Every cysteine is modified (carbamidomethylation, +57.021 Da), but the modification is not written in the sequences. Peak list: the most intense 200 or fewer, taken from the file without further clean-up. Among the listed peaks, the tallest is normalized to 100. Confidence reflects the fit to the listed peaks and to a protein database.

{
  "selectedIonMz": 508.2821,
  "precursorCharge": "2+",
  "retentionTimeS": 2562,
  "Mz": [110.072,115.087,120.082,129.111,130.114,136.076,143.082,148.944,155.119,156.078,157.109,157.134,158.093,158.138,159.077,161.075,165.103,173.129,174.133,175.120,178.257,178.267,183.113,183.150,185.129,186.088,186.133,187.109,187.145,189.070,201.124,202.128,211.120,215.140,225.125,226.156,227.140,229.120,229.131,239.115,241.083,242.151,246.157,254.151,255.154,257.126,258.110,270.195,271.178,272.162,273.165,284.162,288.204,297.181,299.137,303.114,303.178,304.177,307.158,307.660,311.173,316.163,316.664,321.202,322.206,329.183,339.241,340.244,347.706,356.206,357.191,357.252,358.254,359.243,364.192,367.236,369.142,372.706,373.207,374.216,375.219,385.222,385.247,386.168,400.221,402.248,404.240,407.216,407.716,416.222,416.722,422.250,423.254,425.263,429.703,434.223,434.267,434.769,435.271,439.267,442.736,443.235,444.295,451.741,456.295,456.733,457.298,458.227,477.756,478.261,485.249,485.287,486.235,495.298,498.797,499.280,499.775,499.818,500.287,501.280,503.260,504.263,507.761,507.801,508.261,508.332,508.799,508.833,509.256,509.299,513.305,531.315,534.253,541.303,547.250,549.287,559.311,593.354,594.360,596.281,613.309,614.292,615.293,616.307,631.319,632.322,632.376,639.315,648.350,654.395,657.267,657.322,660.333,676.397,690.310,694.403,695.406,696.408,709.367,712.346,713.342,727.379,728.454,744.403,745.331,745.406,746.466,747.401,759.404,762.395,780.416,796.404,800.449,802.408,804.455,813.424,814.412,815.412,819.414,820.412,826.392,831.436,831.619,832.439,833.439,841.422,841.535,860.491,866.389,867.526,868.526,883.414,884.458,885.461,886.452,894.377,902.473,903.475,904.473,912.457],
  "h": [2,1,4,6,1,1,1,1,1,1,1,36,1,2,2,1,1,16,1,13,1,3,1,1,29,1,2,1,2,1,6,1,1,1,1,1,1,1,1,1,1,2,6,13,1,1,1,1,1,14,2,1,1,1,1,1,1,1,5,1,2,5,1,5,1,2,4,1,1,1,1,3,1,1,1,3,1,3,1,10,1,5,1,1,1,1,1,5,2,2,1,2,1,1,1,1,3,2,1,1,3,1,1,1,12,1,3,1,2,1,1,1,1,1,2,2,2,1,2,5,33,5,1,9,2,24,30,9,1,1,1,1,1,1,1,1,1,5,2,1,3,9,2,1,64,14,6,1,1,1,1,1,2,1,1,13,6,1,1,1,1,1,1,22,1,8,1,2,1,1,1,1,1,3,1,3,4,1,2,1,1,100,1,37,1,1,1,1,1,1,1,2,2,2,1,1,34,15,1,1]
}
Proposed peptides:
1. LASLQEQAR, firm
Formula: C42H74N14O15
Calculated mass: 1014.5458 Da
Matched intensity: 70%
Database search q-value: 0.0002
Taxon: Rhizobium etli
Peak identities: 157.109 is y1-H2O | 157.134 is a2 | 158.093 is y1-NH3 | 158.138 is a2 M+1 | 159.077 is internal-AS | 173.129 is internal-SL-CO | 174.133 is internal-SL-CO M+1 | 175.120 is y1 | 183.113 is internal-SL-H2O | 185.129 is b2 | 186.133 is b2 M+1 | 201.124 is internal-SL | 202.128 is internal-SL M+1 | 229.131 is y2-NH3 | 242.151 is internal-LQ | 246.157 is y2 | 254.151 is b3-H2O | 255.154 is b3-H2O M+1 | 258.110 is internal-QE | 272.162 is b3 | 273.165 is b3 M+1 | 307.158 is y5-H2O 2+ | 307.660 is y5-H2O 2+ M+1 | 311.173 is internal-SLQ-H2O | 316.163 is y5 2+ | 316.664 is y5 2+ M+1 | 329.183 is internal-SLQ | 356.206 is y3-H2O | 357.191 is y3-NH3 | 357.252 is a4 | 358.254 is a4 M+1 | 364.192 is y6-NH3 2+ | 367.236 is b4-H2O | 372.706 is y6 2+ | 373.207 is y6 2+ M+1 | 374.216 is y3 | 375.219 is y3 M+1 | 385.247 is b4 | 386.168 is internal-QEQ | 400.221 is internal-ASLQ | 407.216 is y7-H2O 2+ | 407.716 is y7-H2O 2+ M+1 | 416.222 is y7 2+ | 416.722 is y7 2+ M+1 | 442.736 is y8-H2O 2+ | 443.235 is y8-H2O 2+ M+1 | 451.741 is y8 2+ | 458.227 is internal-SLQE | 485.249 is y4-H2O | 486.235 is y4-NH3 | 495.298 is b5-H2O | 499.280 is p-H2O 2+ | 503.260 is y4 | 504.263 is y4 M+1 | 513.305 is b5 | 613.309 is y5-H2O | 614.292 is y5-NH3 | 615.293 is y5-NH3 M+1 | 631.319 is y5 | 632.322 is y5 M+1 | 727.379 is y6-NH3 | 744.403 is y6 | 745.406 is y6 M+1 | 813.424 is y7-H2O | 814.412 is y7-NH3 | 815.412 is y7-NH3 M+1 | 831.436 is y7 | 832.439 is y7 M+1 | 833.439 is y7 M+2 | 884.458 is y8-H2O | 885.461 is y8-H2O M+1 | 902.473 is y8 | 903.475 is y8 M+1 | 904.473 is y8 M+2

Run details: The specimen is from Rhizobium etli CFN 42. Enzyme used for proteolysis: trypsin. The measurements used LTQ as the mass spectrometer and HCD for fragmentation.